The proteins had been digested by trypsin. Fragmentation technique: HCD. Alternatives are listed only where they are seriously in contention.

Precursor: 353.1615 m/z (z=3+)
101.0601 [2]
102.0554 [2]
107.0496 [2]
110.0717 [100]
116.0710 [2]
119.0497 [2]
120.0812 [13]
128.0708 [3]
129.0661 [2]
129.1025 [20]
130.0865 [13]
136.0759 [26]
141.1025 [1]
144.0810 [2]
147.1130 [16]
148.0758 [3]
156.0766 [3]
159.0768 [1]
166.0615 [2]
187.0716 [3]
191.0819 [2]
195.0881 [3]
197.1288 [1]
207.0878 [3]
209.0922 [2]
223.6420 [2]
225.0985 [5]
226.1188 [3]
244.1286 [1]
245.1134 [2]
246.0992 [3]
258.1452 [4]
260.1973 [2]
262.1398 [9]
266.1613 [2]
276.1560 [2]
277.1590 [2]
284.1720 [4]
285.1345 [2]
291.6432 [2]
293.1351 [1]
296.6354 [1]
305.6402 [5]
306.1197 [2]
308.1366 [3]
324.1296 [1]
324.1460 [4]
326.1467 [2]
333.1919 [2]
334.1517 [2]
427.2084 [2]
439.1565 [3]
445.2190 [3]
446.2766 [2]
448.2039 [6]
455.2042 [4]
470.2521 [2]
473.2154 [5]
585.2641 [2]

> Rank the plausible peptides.
  HSTFHGEDK (99%)

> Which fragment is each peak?
mz,ion
102.0554,Imm-E
110.0717,Imm-H
120.0812,Imm-F
129.1025,y1-H2O
130.0865,y1-NH3
147.1130,y1
159.0768,int(GE-CO)
187.0716,int(GE)
195.0881,int(HG)
207.0878,b2-H2O
225.0985,b2
244.1286,y2-H2O
245.1134,y2-NH3
262.1398,y2
285.1345,int(FH)
293.1351,y5(2+)
296.6354,b5-H2O(2+)
305.6402,b5(2+)
306.1197,int(HGE-H2O)
308.1366,b3-H2O
324.1296,int(HGE)
326.1467,b3
334.1517,b6(2+)
439.1565,int(HGED)
445.2190,a4
448.2039,y4
455.2042,b4-H2O
473.2154,b4
585.2641,y5